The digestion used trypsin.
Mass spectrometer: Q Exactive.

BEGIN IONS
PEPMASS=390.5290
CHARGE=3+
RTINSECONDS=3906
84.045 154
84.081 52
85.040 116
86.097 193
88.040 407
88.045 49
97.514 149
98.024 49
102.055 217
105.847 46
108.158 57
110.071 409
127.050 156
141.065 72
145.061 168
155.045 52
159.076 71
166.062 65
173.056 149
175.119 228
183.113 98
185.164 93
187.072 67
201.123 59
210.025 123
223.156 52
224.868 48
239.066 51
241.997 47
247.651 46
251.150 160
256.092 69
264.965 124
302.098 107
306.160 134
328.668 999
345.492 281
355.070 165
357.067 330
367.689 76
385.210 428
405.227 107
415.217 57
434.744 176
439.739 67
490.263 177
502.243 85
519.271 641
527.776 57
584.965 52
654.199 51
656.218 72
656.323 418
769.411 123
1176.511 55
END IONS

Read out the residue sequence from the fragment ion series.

Charge 3+ and m/z 390.5290 put the neutral mass of the precursor at 1168.565 Da.

y series, C-terminal end first, starting from the mass of water plus a proton (19.018):
y1 175.119: +156.101 = R
y2 306.160: +131.041 = M
y3 405.227: +99.067 = V
y4 519.271: +114.044 = N
y5 656.323: +137.052 = H
y6 769.411: +113.088 = L/I
The whole peptide (MH+) lies 400.16 above the last y ion, matching an open gap

b-ion ladder, read starting at the N-terminus, from a single proton (1.007):
b2 173.056: +172.049 = a mass that would fit D + G
b3 302.098: +129.042 = E

Given the precursor mass, the b ion at 302.098 and the y ion at 769.411 break bonds that are 99.07 apart: V

So far the sequence reads [gap 172.049]EVLHNVMR, with masses in place of the unread parts. L = Leu or Ile.

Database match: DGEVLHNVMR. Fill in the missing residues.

- DG: calculated 172.048, observed 172.049
Total: 1168.566 Da calculated, 1168.565 Da from the precursor.

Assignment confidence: 0.99
Matched peaks: 175.12 y1 +R; 306.16 y2 +M; 405.23 y3 +V; 519.27 y4 +N; 656.32 y5 +H; 328.67 y5++; 769.41 y6 +L; 385.21 y6++; 434.74 y7++ +V; 527.78 y9++ +GE; 173.06 b2 +DG; 302.10 b3 +E; 502.24 y4-NH3; 490.26 y8-H2O++; 155.05 b2-H2O; 88.04 a1; 145.06 a2; 159.08 internal GE-CO; 187.07 internal GE; 223.16 internal LH-CO; 251.15 internal LH; 84.05 E-H2O immonium; 86.10 L/I immonium; 102.06 E immonium; 110.07 H immonium